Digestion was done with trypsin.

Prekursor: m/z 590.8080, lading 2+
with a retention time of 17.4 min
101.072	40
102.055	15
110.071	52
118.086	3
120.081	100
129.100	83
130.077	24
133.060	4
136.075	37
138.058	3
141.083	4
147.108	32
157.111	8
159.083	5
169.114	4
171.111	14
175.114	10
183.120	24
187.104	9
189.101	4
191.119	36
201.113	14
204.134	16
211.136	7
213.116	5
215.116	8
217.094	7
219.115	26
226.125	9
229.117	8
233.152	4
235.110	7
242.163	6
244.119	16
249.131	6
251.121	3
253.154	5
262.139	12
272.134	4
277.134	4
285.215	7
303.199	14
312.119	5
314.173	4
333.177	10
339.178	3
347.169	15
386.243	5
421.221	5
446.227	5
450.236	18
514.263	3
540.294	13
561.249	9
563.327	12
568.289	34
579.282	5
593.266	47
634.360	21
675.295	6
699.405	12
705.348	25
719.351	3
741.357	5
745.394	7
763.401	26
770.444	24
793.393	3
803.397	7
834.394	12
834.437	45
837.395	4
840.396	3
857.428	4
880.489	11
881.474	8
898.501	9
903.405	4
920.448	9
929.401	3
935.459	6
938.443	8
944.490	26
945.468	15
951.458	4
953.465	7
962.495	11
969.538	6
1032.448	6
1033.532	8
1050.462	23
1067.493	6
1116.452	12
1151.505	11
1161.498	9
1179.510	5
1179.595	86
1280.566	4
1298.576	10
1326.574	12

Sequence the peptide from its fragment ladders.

The precursor appears at m/z 590.8080 with charge 2+; its neutral mass is 1179.601 Da.

y fragments, read from the C-terminus, starting with one water and one proton (19.018):
y2 204.134: +185.116 = perhaps G + K (order unknown)
y3 303.199: +99.065 = V
y4 450.236: +147.037 = M(+15.99)
y5 563.327: +113.091 = L/I
y6 634.360: +71.033 = A
y7 763.401: +129.041 = E
y8 834.437: +71.036 = A
y9 962.495: +128.058 = Q
y10 1033.532: +71.037 = A
From: last y ion; to: whole peptide (MH+); difference: 147.08 = F

b ladder, read from the N-terminal end, beginning with a proton (1.007):
b2 219.115: +218.108 = perhaps A + F (order unknown)
b3 347.169: +128.054 = Q

That gives FAQAEALM(+15.99)V[185.116]; these steps do not settle the rest. Any L could be I.

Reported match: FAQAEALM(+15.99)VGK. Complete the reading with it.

- GK: calculated 185.116, observed 185.116
Peptide mass: 1179.596 Da (calculated).

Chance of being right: 0.99
Identified fragments:
101.072 → immonium Q
102.055 → immonium E
120.081 → immonium F
129.100 → y1-H2O
187.104 → y2-NH3
191.119 → a2
204.134 → y2
219.115 → b2
303.199 → y3
347.169 → b3
450.236 → y4
563.327 → y5
634.360 → y6
699.405 → y7-CH4SO
745.394 → y7-H2O
763.401 → y7
770.444 → y8-CH4SO
834.437 → y8
898.501 → y9-CH4SO
944.490 → y9-H2O
945.468 → y9-NH3
962.495 → y9
969.538 → y10-CH4SO
1033.532 → y10